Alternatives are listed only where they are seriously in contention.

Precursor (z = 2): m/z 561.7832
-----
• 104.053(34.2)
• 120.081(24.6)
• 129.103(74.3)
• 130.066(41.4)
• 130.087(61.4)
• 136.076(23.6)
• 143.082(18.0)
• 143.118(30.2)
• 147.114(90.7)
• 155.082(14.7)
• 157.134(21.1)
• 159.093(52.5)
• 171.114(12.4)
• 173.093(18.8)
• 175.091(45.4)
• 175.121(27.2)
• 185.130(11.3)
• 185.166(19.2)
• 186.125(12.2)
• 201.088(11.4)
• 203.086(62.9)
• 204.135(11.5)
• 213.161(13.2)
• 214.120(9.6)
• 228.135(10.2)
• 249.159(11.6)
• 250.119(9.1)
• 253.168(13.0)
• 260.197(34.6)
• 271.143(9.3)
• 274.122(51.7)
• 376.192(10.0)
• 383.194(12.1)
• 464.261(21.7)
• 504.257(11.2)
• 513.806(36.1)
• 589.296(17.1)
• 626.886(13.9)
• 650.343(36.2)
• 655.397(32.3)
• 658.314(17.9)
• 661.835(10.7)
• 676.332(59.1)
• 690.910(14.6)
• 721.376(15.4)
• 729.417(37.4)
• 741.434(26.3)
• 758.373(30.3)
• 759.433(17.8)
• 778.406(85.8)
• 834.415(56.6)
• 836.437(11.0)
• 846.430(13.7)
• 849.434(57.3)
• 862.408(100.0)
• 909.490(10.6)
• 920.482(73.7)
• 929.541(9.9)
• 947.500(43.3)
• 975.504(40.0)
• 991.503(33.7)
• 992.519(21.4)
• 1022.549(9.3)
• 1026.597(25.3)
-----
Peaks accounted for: 175.121 (y1 +R), 464.261 (y4 +AFA), 650.343 (y5 +W), 721.376 (y6 +A), 778.406 (y7 +G), 849.434 (y8 +A), 920.482 (y9 +A), 991.503 (y10 +A), 203.086 (b2 +MA), 274.122 (b3 +A), 376.192 (y3-NH3), 175.091 (a2), 214.120 (internal AAA), 271.143 (internal AAAG), 104.053 (immonium M), 120.081 (immonium F), 159.093 (immonium W)
Peptide call: MAAAGAWAFAR
Probability correct: 0.99
Other contenders: none found
Modifications: none | Elemental formula: C51H75N15O12S | Cleavages seen: 8 of 10 | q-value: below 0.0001 | Protein: Phosphonate ABC transporter substrate-binding protein (C3Y92_03305, A0A4P6HGQ3) | Position in protein: 110-120 | Precursor neutral mass: 1121.552 Da

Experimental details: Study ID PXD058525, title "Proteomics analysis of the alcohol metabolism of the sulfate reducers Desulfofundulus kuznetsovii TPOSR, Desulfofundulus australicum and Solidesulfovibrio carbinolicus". Label-free proteomics of sulfate-reducing bacteria grown on different alcohols as electron donors, with lactate as a non-alcohol control, to identify the alcohol dehydrogenases and aldehyde oxidoreductases used. Desulfofundulus kuznetsovii TPOSR was grown on methanol, ethanol, propanediols, butanol, pentanol and heptanol, with and without cobalt and vitamin B12. Desulfofundulus australicum and Solidesulfovibrio carbinolicus were grown on methanol, ethanol and lactate, in biological triplicates. Sample details: material: cells; genotype: wild type; treatment: electron donor: methanol; dose: 20 mM; medium: sulfate basal medium with cobalt and vitamin B12; time: mid-exponential phase. Peptides were produced with trypsin as the protease. Acquisition: HCD on Orbitrap Exploris 480.